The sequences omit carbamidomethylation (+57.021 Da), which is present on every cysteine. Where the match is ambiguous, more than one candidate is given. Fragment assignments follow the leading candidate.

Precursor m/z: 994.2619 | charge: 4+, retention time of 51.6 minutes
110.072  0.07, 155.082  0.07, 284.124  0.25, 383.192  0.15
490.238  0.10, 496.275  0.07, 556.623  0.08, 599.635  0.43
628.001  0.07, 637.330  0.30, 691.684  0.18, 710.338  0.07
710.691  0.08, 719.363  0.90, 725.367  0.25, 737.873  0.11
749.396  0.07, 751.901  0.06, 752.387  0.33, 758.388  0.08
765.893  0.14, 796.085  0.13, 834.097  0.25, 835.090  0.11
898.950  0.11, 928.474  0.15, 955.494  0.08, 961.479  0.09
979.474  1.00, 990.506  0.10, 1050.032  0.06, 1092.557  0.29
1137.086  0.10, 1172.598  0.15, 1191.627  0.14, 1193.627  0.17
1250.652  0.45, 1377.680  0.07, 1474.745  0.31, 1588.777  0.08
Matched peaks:
710.34 → y6
979.47 → y9
490.24 → y9^2
1092.56 → y10
1191.63 → y11
1377.68 → y13
1474.75 → y14
737.87 → y14^2
1588.78 → y15
765.89 → b14^2
556.62 → b15^3
898.95 → b16^2
599.64 → b16^3
955.49 → b17^2
637.33 → b17^3
691.68 → b18^3
725.37 → b19^3
1137.09 → b20^2
758.39 → b20^3
1193.63 → b21^2
796.09 → b21^3
1250.65 → b22^2
834.10 → b22^3
928.47 → b25^3
961.48 → b26^3
155.08 → int PG
284.12 → int PGE
383.19 → int PGEV
496.28 → int PGEVL
110.07 → imm. H
Suggested sequence: RLGTIRPSSSVMNMHEIYTVLNPGEVLPTAFEASEK
Est. probability: 0.90
Modified residues: none
Molecular formula: C174H281N47O55S2
Precursor error: +2.7 ppm
Bonds covered: 14 of 35
Source protein: Tubulointerstitial nephritis antigen-like (TINAGL1, Q9GZM7)

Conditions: The sample under study is from Homo sapiens. The experiment used HCD for fragmentation.